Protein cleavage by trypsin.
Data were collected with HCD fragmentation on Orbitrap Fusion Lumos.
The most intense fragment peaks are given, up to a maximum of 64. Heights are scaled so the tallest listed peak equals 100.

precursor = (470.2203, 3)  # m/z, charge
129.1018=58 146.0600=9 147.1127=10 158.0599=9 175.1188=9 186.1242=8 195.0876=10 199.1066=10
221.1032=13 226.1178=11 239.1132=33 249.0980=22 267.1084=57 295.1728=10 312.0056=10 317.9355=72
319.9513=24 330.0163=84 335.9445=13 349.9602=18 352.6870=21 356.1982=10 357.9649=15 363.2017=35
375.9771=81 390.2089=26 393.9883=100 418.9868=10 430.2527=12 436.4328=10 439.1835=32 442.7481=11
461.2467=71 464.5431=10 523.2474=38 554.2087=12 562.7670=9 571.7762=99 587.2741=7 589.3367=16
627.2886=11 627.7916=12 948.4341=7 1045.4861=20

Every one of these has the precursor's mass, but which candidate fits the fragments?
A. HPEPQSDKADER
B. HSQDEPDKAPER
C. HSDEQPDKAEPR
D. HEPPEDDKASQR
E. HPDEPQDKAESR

Answer: D

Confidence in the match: very high
Fragment annotation: y1 at 175.1188; y3 at 390.2089; y4 at 461.2467; y5 at 589.3367; y5²⁺ at 295.1728; y6²⁺ at 352.6870; y8 at 948.4341; y9 at 1045.4861; y9²⁺ at 523.2474; y10²⁺ at 571.7762; b2 at 267.1084; y10-H2O²⁺ at 562.7670; y11-H2O²⁺ at 627.2886; b2-H2O at 249.0980; a2 at 239.1132; p-NH3³⁺ at 464.5431; internal PPED at 439.1835; internal PPEDD at 554.2087; y11-H2O²⁺ isotope at 627.7916